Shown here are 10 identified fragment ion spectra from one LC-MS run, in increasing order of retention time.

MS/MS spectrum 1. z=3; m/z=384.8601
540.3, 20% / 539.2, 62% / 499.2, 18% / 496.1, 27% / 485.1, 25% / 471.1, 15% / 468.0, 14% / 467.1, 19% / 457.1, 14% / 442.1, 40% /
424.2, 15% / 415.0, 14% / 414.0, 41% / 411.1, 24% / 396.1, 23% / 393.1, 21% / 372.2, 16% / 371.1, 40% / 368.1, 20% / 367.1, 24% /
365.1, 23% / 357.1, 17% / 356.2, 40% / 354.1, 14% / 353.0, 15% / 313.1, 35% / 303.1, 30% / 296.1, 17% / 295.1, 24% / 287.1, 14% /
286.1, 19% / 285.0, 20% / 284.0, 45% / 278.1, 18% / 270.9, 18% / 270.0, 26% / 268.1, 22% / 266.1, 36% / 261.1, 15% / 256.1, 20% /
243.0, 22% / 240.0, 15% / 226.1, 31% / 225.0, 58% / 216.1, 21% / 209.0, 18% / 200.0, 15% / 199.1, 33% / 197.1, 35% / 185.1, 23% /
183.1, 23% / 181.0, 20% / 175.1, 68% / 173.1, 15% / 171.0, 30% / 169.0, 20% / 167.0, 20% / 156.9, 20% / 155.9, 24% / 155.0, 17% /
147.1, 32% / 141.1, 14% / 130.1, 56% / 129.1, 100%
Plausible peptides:
- TPSQAEPASHK	99%
Explained peaks: 147.1: y1, 284.0: y2, 371.1: y3, 442.1: y4, 539.2: y5, 199.1: b2, 485.1: b5, 243.0: b5²⁺, 356.2: b7²⁺, 353.0: y3-H2O, 424.2: y4-H2O, 181.0: b2-H2O, 268.1: b3-H2O, 396.1: b4-H2O, 171.0: a2, 540.3: y5+i

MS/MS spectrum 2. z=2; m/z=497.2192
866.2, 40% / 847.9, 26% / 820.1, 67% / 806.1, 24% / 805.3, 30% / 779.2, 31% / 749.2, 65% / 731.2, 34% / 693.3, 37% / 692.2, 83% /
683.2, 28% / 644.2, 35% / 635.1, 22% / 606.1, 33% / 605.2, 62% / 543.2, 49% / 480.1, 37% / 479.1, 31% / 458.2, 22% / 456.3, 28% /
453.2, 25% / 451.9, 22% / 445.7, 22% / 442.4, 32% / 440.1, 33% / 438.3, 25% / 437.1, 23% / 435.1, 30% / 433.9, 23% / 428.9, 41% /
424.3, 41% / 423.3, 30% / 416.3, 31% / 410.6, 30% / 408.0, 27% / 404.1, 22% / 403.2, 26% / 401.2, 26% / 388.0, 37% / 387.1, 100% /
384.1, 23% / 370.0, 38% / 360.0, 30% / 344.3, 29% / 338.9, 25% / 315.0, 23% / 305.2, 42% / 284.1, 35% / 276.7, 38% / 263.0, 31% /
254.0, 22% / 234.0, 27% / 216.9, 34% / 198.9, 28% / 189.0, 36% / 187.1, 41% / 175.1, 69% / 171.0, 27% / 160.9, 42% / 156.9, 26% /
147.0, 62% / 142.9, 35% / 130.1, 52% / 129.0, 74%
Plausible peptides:
- M[Oxidation]DSTGVPDR	90%
Explained peaks: 175.1: y1, 387.1: y3, 543.2: y5, 644.2: y6, 731.2: y7, 263.0: b2, 156.9: y1-H2O, 388.0: y3+i

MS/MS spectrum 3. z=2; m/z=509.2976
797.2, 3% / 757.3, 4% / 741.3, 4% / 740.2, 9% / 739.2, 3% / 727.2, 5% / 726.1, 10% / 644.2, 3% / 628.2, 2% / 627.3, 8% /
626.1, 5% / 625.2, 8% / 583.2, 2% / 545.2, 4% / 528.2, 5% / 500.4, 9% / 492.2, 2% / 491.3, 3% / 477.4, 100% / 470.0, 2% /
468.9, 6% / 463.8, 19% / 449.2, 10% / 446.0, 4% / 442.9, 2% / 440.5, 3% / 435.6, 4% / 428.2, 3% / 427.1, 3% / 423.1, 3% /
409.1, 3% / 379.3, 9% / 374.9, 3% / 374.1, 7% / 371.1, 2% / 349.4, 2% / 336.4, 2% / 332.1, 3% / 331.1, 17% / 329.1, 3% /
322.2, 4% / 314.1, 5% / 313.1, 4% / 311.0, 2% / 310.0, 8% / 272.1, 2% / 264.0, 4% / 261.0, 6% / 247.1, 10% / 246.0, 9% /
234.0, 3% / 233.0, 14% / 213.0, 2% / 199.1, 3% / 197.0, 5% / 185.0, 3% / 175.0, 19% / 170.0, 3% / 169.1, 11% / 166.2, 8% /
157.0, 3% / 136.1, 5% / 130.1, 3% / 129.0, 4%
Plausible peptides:
- M[Oxidation]ILVVDRR	99%
Explained peaks: 175.0: y1, 331.1: y2, 545.2: y4, 379.3: y6²⁺, 261.0: b2, 374.1: b3, 157.0: y1-H2O, 313.1: y2-H2O, 528.2: y4-NH3, 627.3: y5-NH3, 740.2: y6-NH3, 233.0: a2, 500.4: precursor-H2O²⁺, 628.2: y5-NH3+i, 741.3: y6-NH3+i

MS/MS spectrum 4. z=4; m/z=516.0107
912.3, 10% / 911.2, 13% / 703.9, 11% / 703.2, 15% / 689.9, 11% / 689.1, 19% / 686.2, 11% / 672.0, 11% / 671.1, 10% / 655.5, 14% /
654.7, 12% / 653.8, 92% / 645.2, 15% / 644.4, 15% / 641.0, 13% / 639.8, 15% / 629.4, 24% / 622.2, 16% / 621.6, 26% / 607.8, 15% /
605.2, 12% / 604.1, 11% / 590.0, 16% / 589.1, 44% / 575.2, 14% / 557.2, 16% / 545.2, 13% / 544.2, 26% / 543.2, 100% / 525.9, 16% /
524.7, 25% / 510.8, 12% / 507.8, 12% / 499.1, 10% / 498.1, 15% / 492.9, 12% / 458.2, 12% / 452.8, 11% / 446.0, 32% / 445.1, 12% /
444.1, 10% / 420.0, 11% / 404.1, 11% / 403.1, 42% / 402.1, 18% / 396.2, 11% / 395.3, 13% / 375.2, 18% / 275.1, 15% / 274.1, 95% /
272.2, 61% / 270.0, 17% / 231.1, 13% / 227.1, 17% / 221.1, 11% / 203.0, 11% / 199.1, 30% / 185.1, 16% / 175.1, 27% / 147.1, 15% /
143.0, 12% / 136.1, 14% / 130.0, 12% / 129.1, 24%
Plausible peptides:
- M[Oxidation]RVPEGPGAHEEVLPGDVR	99%
Explained peaks: 175.1: y1, 274.1: y2, 446.0: y4, 543.2: y5, 272.2: y5²⁺, 639.8: y12²⁺, 403.1: b3, 686.2: b6, 911.2: b9, 524.7: b10²⁺, 589.1: b11²⁺, 653.8: b12²⁺, 703.2: b13²⁺, 375.2: a3, 404.1: b3+i, 544.2: y5+i

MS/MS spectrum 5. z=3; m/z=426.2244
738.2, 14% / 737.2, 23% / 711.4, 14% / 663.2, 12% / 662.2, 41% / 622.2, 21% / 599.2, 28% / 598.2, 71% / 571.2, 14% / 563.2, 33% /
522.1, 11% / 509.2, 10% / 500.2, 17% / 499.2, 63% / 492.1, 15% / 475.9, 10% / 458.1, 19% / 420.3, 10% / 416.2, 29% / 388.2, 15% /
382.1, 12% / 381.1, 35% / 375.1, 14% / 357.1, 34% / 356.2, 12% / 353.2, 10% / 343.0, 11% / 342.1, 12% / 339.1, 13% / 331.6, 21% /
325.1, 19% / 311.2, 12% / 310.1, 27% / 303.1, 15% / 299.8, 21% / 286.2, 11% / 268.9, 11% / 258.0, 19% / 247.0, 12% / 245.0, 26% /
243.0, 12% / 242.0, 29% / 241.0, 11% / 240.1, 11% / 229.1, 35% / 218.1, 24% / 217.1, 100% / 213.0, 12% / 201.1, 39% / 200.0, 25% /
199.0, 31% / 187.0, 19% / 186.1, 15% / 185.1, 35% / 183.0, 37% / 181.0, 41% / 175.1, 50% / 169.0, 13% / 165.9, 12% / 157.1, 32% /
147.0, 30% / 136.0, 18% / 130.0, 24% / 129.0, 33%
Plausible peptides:
- DEEGAIVM[Oxidation]LKR	99%
Explained peaks: 175.1: y1, 303.1: y2, 416.2: y3, 563.2: y4, 331.6: y5²⁺, 245.0: b2, 157.1: y1-H2O, 217.1: a2, 420.3: precursor-H2O³⁺

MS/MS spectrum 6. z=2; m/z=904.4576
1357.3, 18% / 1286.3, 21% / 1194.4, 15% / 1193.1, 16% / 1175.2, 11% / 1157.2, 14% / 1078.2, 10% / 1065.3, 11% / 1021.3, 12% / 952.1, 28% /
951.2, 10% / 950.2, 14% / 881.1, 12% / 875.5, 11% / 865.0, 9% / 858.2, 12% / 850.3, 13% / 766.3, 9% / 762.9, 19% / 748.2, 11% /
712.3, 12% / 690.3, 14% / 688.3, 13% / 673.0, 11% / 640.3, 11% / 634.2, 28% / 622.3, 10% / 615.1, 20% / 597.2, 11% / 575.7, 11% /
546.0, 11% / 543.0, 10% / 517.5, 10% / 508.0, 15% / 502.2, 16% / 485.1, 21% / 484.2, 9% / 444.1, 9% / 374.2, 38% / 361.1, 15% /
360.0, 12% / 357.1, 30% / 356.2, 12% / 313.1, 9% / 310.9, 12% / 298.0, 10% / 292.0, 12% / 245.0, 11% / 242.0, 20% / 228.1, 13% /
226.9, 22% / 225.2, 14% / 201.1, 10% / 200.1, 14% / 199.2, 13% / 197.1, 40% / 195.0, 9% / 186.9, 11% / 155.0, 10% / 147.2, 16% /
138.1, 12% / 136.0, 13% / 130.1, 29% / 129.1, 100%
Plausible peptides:
- KLADDEDYKDIQNLK	99%
Explained peaks: 147.2: y1, 374.2: y3, 502.2: y4, 615.1: y5, 858.2: y7, 1021.3: y8, 748.2: y12²⁺, 242.0: b2, 313.1: b3, 543.0: b5, 950.2: b8, 1078.2: b9, 129.1: y1-H2O, 356.2: y3-H2O, 357.1: y3-NH3, 484.2: y4-H2O, 485.1: y4-NH3, 712.3: y6-H2O, 225.2: b2-NH3, 597.2: y5-H2O or b10²⁺, 136.0: imm Y, 951.2: b8+i

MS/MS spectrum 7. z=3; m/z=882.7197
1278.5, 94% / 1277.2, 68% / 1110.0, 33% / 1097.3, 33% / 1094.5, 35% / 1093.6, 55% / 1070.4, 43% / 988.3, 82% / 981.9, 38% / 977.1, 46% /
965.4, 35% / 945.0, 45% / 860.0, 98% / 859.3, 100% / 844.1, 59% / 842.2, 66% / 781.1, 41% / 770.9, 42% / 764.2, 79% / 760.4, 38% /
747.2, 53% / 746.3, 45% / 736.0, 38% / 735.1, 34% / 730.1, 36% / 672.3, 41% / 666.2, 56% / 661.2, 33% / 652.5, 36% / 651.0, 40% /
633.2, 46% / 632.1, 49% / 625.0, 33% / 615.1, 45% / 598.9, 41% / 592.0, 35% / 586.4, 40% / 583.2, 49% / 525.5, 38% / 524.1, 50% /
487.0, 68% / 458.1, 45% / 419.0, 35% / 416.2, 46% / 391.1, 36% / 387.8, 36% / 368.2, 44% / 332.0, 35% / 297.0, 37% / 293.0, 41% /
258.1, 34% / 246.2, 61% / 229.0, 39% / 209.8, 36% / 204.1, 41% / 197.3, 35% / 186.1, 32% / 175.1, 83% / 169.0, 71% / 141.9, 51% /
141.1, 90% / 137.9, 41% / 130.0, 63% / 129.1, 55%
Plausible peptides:
- GSMPAYSGNNM[Oxidation]DKSDSELNSEVAAR	90%
Explained peaks: 175.1: y1, 246.2: y2, 416.2: y4, 632.1: y6, 746.3: y7, 859.3: y8, 988.3: y9, 977.1: y18²⁺, 735.1: y20³⁺

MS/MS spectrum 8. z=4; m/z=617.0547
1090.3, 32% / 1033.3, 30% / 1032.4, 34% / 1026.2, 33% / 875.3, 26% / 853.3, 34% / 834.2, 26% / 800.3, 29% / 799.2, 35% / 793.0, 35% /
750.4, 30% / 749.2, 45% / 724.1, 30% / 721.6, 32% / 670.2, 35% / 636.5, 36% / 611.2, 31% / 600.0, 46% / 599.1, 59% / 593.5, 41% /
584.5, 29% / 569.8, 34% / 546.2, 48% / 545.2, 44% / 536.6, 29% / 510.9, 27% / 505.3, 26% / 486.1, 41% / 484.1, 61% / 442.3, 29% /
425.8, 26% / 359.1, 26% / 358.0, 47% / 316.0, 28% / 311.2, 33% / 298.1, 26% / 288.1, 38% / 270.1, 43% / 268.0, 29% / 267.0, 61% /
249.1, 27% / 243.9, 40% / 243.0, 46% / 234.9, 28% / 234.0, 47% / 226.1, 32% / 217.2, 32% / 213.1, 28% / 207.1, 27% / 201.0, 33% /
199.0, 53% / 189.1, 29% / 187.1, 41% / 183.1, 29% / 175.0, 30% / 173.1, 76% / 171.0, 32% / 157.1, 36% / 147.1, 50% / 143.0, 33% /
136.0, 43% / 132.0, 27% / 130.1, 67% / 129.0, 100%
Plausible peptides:
- EWIKPIM[Oxidation]FSGGIGSM[Oxidation]EADHISK	90%
Explained peaks: 147.1: y1, 234.0: y2, 484.1: y4, 599.1: y5, 670.2: y6, 799.2: y7, 1090.3: y10, 316.0: b2, 834.2: b15²⁺, 129.0: y1-H2O, 298.1: b2-H2O, 288.1: a2

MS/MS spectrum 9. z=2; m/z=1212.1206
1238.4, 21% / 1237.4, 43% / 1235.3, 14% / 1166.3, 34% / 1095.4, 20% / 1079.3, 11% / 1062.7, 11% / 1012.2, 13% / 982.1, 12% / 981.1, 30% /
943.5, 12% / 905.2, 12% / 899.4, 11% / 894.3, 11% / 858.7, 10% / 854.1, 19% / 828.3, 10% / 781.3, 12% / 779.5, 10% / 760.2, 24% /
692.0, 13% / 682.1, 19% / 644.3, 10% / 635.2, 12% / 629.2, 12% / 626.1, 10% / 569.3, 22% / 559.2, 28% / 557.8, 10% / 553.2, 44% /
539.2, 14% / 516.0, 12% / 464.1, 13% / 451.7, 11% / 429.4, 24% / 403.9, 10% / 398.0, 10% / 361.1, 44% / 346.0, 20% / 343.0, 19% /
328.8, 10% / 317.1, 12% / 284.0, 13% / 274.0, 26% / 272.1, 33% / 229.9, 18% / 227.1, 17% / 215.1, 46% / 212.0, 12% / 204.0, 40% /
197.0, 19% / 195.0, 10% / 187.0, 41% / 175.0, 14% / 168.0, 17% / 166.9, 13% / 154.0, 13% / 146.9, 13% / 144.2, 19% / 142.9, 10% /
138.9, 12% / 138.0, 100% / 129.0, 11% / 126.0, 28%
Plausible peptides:
- TLMTQIDGVNLAANSLVESGHPR	99%
Explained peaks: 175.0: y1, 272.1: y2, 553.2: y5, 682.1: y6, 781.3: y7, 894.3: y8, 981.1: y9, 1095.4: y10, 1166.3: y11, 1237.4: y12, 215.1: b2, 346.0: b3, 197.0: b2-H2O, 187.0: a2, 982.1: y9+i, 1238.4: y12+i

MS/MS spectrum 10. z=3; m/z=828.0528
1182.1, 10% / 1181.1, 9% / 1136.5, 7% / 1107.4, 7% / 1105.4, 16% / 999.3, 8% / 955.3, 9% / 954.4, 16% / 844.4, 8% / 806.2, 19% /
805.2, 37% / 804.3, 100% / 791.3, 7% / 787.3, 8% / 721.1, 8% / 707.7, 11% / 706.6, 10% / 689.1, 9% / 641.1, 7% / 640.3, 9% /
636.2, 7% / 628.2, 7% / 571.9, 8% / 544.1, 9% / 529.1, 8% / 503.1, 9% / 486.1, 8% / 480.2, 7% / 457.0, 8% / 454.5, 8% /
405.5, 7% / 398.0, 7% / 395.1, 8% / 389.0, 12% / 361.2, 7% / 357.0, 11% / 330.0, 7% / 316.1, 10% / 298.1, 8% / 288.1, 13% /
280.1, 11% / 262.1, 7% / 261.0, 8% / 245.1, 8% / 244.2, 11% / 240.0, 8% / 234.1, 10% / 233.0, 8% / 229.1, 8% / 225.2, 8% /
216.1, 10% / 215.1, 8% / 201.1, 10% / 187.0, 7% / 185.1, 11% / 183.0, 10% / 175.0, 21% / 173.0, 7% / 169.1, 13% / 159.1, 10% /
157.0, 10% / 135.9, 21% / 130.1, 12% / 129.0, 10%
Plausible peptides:
- WEFEESEEDPVTSIPYQLQR	90%
Explained peaks: 175.0: y1, 544.1: y4, 804.3: y6, 1105.4: y9, 316.1: b2, 721.1: b5, 157.0: y1-H2O, 787.3: y6-NH3, 298.1: b2-H2O, 288.1: a2, 135.9: imm Y, 159.1: imm W, 805.2: y6+i

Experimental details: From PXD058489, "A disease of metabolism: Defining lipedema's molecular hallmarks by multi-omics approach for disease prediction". Species sampled: Homo sapiens. Conditions of this sample: run type: fraction series; material: subcutaneous adipose tissue; fraction: gel slice 1. Cleavage enzyme: trypsin. The peptides were measured on Orbitrap Fusion Lumos. MS2 resolution: low (0.5 m/z tolerance).